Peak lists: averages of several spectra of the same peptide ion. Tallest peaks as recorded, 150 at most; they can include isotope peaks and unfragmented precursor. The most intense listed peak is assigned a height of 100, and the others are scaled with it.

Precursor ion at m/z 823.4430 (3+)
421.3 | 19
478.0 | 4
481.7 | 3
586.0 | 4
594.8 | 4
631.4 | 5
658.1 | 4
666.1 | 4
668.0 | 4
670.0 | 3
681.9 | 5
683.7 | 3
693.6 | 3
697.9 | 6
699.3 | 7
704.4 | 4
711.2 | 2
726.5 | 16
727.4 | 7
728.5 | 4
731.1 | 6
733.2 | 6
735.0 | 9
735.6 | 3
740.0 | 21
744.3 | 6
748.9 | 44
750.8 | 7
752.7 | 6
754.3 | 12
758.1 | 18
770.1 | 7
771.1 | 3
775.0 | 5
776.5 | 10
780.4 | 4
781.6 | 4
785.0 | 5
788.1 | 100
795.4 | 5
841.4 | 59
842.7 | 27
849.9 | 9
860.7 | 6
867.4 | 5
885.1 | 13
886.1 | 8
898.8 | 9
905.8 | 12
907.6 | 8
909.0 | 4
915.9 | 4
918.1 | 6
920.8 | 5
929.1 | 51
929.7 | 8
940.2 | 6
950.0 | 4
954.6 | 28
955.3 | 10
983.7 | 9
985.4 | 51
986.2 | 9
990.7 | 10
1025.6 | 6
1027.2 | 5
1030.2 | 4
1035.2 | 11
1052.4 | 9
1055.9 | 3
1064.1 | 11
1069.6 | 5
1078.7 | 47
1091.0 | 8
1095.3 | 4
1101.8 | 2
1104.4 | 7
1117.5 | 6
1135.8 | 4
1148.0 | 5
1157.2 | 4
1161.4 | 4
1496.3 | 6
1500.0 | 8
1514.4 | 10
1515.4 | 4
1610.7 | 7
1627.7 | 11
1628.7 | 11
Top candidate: GAAISVLSAFEEHTTLPIQQSLR
Probability correct: 99%
Also possible: n/a
Theoretical neutral mass: 2467.3071 Da
Share of listed intensity explained: 42%
Backbone bonds with an ion: 13 of 22
From protein: Importin subunit beta-5 (kap114, Q10297)
Residues: 397-419
Taxon: Schizosaccharomyces pombe
Order not fixed by the main ion series: G1-I4, E11-T15, Q20-S21, L22-R23
Ions assigned: 631.4 = y5; 744.3 = y6; 841.4 = y7; 421.3 = y7²⁺; 954.6 = y8; 776.5 = y13²⁺; 849.9 = y14²⁺; 929.1 = y16²⁺; 985.4 = y17²⁺; 1035.2 = y18²⁺; 1078.7 = y19²⁺; 699.3 = b8; 758.1 = b15²⁺; 1627.7 = b16; 983.7 = b19²⁺; 1091.0 = b21²⁺; 748.9 = b15-H2O²⁺; 1628.7 = b16 isotope

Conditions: Sample from Schizosaccharomyces pombe. Fragmentation was carried out by CID. Fragment m/z values are accurate only to about 0.5.